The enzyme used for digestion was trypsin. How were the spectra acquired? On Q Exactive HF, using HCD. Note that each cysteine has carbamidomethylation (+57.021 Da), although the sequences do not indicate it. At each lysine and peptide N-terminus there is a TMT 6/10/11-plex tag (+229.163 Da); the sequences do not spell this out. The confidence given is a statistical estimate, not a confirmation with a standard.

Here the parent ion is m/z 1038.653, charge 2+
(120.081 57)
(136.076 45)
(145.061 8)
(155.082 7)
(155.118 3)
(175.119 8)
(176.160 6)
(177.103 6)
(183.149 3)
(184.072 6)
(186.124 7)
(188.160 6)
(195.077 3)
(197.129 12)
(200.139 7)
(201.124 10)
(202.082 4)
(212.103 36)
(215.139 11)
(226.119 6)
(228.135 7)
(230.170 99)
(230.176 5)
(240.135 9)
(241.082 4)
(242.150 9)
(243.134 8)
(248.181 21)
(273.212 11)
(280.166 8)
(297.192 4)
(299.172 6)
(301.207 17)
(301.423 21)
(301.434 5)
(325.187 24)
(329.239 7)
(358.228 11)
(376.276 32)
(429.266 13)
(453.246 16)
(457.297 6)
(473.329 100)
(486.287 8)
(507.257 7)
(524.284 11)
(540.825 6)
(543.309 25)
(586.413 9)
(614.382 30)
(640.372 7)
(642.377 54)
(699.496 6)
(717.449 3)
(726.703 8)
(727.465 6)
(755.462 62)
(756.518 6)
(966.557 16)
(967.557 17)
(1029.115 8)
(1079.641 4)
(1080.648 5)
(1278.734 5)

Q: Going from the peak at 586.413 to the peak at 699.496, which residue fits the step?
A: Observed difference: 113.083. Matching residue: leucine or isoleucine (L/I). Residue mass: 113.084.

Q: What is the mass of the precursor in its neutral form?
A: M = (m/z − 1.00728) × 2 = 2075.291 Da.

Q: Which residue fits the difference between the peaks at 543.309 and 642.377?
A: The spacing comes out at 99.068. That corresponds to valine (V), residue mass 99.068.

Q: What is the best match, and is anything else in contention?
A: AQGGVLPNIQAVLLPK - 99%

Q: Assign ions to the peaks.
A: 230.170 (cleaved tag); 273.212 (a(1)); 299.172 (internal QAV); 301.207 (b(1)); 325.187 (internal LPN); 376.276 (y(1)); 429.266 (b(2)); 453.246 (internal PNIQ); 473.329 (y(2)); 486.287 (b(3)); 524.284 (internal PNIQA); 543.309 (b(4)); 586.413 (y(3)); 614.382 (a(5)); 642.377 (b(5)); 699.496 (y(4)); 727.465 (a(6)); 755.462 (b(6)); 966.557 (b(8)); 967.557 (b(8) 13C); 1079.641 (b(9)); 1278.734 (b(11))